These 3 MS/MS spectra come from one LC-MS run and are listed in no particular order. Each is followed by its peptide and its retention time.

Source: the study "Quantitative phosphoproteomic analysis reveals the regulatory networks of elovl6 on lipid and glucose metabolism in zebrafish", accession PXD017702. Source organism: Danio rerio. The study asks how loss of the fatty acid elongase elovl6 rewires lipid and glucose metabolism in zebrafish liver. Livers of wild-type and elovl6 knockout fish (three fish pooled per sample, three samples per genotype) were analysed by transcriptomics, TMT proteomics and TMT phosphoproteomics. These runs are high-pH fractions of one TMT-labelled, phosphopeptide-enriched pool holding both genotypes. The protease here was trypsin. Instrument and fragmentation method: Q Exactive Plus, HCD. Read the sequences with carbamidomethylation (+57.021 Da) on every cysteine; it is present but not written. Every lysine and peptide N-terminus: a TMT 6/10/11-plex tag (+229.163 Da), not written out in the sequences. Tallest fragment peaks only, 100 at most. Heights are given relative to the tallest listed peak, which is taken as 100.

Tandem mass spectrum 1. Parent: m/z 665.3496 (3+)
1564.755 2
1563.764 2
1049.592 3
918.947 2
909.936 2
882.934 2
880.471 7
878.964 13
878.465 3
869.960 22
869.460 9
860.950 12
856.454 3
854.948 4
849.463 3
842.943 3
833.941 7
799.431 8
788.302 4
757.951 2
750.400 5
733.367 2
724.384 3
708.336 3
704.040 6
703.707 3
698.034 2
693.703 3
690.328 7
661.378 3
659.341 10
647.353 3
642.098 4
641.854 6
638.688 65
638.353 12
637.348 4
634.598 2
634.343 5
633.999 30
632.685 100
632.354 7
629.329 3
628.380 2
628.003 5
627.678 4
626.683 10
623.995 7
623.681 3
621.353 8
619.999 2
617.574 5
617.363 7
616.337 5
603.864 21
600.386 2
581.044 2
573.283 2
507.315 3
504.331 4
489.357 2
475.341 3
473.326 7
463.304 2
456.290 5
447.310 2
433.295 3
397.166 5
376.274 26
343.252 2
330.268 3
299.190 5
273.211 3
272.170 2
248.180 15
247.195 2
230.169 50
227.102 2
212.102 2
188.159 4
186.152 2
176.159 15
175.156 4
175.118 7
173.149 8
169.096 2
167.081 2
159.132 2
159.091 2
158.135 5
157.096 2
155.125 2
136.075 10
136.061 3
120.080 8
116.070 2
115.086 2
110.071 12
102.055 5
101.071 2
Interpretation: S(ph)FEDKVENMK
Confidence: very strong
Ions assigned: 376.27: y1+, 507.32: y2+, 621.35: y3+, 750.40: y4+, 849.46: y5+, 603.86: y6++, 661.38: y7++, 799.43: y9++, 397.17: b1+, 788.30: b4+, 573.28: b5++, 733.37: y4-NH3+, 690.33: b4-H3PO4+, 638.35: b7-H3PO4++, 632.69: precursor-H3PO4+++, 659.34: precursor-H2O+++, 102.06: Imm-E, 120.08: Imm-F, 230.17: cleaved tag
Retention time: 37.6 min

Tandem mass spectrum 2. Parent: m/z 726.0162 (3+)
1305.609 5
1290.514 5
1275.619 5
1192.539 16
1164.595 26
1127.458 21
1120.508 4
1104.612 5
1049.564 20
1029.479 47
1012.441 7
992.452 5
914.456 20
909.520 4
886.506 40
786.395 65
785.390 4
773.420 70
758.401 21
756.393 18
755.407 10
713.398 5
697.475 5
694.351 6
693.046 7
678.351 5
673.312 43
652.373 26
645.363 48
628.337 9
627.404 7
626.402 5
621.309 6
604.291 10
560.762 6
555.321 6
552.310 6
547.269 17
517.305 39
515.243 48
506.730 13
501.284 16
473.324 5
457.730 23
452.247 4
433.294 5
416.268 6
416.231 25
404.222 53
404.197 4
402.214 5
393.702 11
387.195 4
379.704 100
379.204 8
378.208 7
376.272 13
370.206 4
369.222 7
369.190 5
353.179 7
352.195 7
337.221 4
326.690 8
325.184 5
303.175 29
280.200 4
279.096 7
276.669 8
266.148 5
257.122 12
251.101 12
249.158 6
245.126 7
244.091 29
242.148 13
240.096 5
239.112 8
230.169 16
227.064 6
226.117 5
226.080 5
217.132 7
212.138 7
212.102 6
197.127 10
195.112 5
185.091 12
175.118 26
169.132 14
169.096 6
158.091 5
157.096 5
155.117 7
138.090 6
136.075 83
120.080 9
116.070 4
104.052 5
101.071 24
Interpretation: ADMGS(ph)IQDYLQQITGAR
Confidence: very strong
Ions assigned: 175.12: y1+, 303.18: y3+, 404.22: y4+, 517.31: y5+, 645.36: y6+, 773.42: y7+, 886.51: y8+, 1049.56: y9+, 1164.60: y10+, 416.23: b2+, 547.27: b3+, 604.29: b4+, 1012.44: b7+, 1127.46: b8+, 1290.51: b9+, 158.09: y1-NH3+, 387.20: y4-NH3+, 628.34: y6-NH3+, 755.41: y7-H2O+, 756.39: y7-NH3+, 378.21: y7-H2O++, 1275.62: y11-NH3+, 673.31: b5-H3PO4+, 786.40: b6-H3PO4+, 914.46: b7-H3PO4+, 1029.48: b8-H3PO4+, 1192.54: b9-H3PO4+, 242.15: int IQ, 244.09: int QD, 251.10: int DY-CO, 257.12: int QQ, 279.10: int DY, 370.21: int LQQ, 101.07: Imm-Q, 104.05: Imm-M, 136.08: Imm-Y, 230.17: cleaved tag
Retention time: 53.1 min

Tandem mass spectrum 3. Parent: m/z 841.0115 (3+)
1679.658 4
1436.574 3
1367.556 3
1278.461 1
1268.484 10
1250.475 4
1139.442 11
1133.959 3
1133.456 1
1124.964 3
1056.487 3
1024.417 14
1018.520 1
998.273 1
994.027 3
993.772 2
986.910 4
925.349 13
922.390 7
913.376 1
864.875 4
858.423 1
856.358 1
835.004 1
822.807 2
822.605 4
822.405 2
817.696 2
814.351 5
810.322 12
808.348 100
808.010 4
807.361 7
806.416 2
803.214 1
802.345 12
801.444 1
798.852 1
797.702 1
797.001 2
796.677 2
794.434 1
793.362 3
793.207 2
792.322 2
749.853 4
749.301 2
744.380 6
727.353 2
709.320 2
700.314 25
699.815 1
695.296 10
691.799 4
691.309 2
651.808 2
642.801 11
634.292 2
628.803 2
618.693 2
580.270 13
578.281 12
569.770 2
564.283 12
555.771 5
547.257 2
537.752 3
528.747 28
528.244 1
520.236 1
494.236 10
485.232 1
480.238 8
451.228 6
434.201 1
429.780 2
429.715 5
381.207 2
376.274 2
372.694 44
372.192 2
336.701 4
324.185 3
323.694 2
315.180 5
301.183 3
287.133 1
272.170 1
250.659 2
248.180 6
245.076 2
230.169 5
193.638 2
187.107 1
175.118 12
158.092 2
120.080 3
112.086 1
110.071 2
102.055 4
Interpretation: RNEDNES(ph)VEDVDDDEFER
Confidence: very strong
Ions assigned: 175.12: y1+, 451.23: y3+, 580.27: y4+, 695.30: y5+, 810.32: y6+, 925.35: y7+, 1024.42: y8+, 1139.44: y9+, 1268.48: y10+, 1367.56: y11+, 193.64: b1++, 250.66: b2++, 315.18: b3++, 744.38: b4+, 372.69: b4++, 858.42: b5+, 429.72: b5++, 494.24: b6++, 749.30: b10++, 856.36: b12++, 158.09: y1-NH3+, 287.13: y2-NH3+, 434.20: y3-NH3+, 1250.48: y10-H2O+, 1436.57: y12-H3PO4+, 1679.66: y14-H3PO4+, 727.35: b4-NH3+, 485.23: b6-H2O++, 1056.49: b7-H3PO4+, 528.75: b7-H3PO4++, 578.28: b8-H3PO4++, 642.80: b9-H3PO4++, 700.31: b10-H3PO4++, 749.85: b11-H3PO4++, 807.36: b12-H3PO4++, 864.88: b13-H3PO4++, 922.39: b14-H3PO4++, 986.91: b15-H3PO4++, 1124.96: b17-H3PO4++, 808.35: precursor-H3PO4+++, 835.00: precursor-H2O+++, 245.08: int ED, 102.06: Imm-E, 112.09: Imm-R-NH3, 120.08: Imm-F, 230.17: cleaved tag
Retention time: 24.7 min